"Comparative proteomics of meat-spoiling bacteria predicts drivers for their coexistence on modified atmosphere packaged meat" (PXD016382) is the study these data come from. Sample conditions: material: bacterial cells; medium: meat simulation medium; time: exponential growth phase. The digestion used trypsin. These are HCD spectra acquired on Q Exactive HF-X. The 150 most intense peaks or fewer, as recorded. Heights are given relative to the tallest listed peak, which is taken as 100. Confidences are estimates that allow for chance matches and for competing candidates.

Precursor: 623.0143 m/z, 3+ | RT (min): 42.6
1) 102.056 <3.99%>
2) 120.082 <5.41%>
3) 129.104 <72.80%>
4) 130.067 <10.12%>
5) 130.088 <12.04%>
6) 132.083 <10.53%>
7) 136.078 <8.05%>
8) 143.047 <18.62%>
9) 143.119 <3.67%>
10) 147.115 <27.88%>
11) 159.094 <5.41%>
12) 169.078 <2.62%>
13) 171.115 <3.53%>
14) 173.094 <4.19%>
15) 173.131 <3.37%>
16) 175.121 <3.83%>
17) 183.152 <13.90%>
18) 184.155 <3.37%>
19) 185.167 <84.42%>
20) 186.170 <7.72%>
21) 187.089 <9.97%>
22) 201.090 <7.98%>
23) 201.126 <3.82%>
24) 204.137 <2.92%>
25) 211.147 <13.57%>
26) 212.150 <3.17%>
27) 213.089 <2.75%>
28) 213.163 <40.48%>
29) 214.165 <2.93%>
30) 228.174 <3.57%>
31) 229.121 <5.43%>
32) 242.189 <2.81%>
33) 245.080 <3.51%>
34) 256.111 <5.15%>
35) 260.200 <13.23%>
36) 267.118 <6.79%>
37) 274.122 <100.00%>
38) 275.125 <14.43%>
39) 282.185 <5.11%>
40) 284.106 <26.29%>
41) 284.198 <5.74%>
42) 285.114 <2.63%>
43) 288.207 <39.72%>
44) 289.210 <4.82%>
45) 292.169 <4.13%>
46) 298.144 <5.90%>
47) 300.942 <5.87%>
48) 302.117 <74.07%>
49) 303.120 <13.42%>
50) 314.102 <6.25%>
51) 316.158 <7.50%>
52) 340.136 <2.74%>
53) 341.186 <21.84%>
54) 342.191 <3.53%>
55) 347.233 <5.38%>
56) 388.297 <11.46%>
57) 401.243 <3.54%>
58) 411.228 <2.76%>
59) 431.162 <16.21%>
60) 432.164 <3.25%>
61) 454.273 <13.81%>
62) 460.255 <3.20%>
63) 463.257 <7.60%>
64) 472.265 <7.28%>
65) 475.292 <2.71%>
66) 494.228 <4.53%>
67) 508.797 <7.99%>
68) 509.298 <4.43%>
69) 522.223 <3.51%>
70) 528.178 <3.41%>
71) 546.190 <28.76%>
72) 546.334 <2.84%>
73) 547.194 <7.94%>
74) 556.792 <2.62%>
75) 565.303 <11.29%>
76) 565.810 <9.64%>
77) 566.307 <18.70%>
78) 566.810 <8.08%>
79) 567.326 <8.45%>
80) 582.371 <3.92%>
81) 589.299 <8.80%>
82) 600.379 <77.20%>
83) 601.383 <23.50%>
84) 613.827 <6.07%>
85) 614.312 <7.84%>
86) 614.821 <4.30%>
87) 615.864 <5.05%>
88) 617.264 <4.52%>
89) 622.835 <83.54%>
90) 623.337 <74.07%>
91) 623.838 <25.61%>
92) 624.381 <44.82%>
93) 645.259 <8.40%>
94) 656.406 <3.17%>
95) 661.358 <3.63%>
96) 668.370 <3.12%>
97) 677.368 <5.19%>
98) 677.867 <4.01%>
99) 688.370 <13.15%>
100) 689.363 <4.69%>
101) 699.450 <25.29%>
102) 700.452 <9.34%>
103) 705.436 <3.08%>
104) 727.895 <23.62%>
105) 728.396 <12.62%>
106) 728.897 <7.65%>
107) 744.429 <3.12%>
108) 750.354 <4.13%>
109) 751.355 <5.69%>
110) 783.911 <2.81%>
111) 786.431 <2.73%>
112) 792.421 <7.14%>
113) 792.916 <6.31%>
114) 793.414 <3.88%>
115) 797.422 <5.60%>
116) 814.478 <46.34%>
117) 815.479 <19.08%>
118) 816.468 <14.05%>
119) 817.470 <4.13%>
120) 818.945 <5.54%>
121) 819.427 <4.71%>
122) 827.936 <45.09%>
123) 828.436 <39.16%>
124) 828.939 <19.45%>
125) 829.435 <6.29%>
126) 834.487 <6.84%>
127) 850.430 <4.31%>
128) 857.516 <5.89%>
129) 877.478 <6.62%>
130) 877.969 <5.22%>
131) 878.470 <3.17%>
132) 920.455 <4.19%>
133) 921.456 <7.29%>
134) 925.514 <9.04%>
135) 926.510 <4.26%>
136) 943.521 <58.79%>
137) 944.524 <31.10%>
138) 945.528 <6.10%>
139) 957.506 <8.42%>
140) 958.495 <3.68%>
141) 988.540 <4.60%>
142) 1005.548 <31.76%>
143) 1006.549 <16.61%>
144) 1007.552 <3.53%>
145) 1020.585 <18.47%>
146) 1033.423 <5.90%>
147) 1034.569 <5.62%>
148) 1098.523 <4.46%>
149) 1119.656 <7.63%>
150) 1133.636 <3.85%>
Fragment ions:
147.115  y1+
260.200  y2+
347.233  y3+
475.292  y4+
546.334  y5+
1005.548  y9+
1133.636  y10+
567.326  y10++
677.368  y12++
727.895  y13++
792.421  y14++
827.936  y15++
877.478  y16++
213.163  b2+
284.198  b3+
129.104  y1-H2O+
130.088  y1-NH3+
242.189  y2-H2O+
668.370  y12-H2O++
783.911  y14-NH3++
819.427  y15-NH3++
185.167  a2+
102.056  Imm-E
120.082  Imm-F
136.078  Imm-Y
186.170  a2+ iso1
214.165  b2+ iso1
677.867  y12++ iso1
728.396  y13++ iso1
728.897  y13++ iso2
792.916  y14++ iso1
793.414  y14++ iso2
828.436  y15++ iso1
828.939  y15++ iso2
829.435  y15++ iso3
1006.549  y9+ iso1
1007.552  y9+ iso2
Peptide call: IVAETGYKPNTFAQSLK
Posterior probability: 0.99
Elemental formula: C85H135N21O26
Matched intensity: 28%
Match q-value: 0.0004
Protein match: LacI family DNA-binding transcriptional regulator (RAK27_02510, A0AAW9K2I6)
Stretches of unproven order: G6-Y7, P9-F12
Probable second peptide in the scan: DWEDVPDKIK (2+), giving b2+ 302.117, y3+ 388.297, b3+ 431.162, b4+ 546.190, y5+ 600.379, b5+ 645.259, y6+ 699.450, y7+ 814.478, y8+ 943.521, b9+ 1098.523